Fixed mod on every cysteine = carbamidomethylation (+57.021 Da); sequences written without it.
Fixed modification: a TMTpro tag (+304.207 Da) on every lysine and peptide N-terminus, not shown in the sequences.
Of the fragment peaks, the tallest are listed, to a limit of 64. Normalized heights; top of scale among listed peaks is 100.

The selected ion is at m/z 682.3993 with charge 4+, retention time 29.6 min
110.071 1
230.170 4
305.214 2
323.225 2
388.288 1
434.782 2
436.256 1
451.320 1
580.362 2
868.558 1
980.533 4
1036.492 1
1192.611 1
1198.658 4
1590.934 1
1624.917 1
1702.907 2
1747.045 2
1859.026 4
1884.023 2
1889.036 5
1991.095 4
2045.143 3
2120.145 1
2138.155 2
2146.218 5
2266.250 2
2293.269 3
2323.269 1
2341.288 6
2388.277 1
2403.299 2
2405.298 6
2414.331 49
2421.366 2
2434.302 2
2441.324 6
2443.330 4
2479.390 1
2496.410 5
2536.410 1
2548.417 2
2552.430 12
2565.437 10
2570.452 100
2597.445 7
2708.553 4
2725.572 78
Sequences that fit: {"MKPHKPDREDEK": "fairly confident"}
Modified residues: only the fixed ones
Formula: C95[13C]28H204N24[15N]8O33S
Mass error: -0.4 ppm
Backbone bonds with an ion: 7 of 11
Organism: Rattus norvegicus
Precursor neutral mass: 2725.568 Da
Peptide ends: one end was not made by the enzyme
Residues whose order the peaks leave open: P3-H4, P6-D7, R8-D10
Labelled peaks:
- y1+, 451.320
- y2+, 580.362
- y5+, 980.533
- y7+, 1192.611
- y8+, 1624.917
- y10+, 1859.026
- b1+, 436.256
- b2+, 868.558
- b2++, 434.782
- b7+, 1747.045
- imm(H), 110.071
- whole tag, 305.214

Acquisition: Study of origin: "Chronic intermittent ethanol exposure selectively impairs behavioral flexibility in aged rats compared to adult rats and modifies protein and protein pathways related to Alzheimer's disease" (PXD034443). Derived from Rattus norvegicus. Experimental condition: material: hippocampus; time: young adult (8 weeks old at start); tmt mix: ethanol gavage and water gavage rats; fraction: 13. Digested with trypsin. Tandem mass spectra were obtained on Q Exactive HF.